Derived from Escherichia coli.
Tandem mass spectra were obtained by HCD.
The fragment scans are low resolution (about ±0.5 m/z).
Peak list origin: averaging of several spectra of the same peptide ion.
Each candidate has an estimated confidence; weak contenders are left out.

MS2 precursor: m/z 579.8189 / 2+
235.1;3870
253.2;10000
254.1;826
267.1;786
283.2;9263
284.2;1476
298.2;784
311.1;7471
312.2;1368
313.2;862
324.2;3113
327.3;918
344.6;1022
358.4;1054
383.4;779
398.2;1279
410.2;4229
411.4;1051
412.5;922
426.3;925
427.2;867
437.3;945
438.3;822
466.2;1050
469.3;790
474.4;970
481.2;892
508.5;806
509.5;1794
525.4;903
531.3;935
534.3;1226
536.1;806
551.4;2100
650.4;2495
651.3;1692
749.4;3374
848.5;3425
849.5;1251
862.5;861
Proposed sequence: FYVVVNIAPH - 99%
Formula: C57H83N13O13; Share of listed intensity explained: 68%; Cleavages seen: 7 of 9; Organism: Escherichia coli; Stretches of unproven order: F1-Y2, P9-H10
Peak annotations:
- y(2)+ +PH, 253.2
- y(3)+ +A, 324.2
- y(4)+ +I, 437.3
- y(5)+ +N, 551.4
- y(6)+ +V, 650.4
- y(7)+ +V, 749.4
- y(8)+ +V, 848.5
- b(2)+ +FY, 311.1
- b(3)+ +V, 410.2
- y(2)-H2O+, 235.1
- y(5)-NH3+, 534.3
- a(2)+, 283.2
- a(4)+, 481.2
- b(3)+ isotope, 411.4
- y(8)+ isotope, 849.5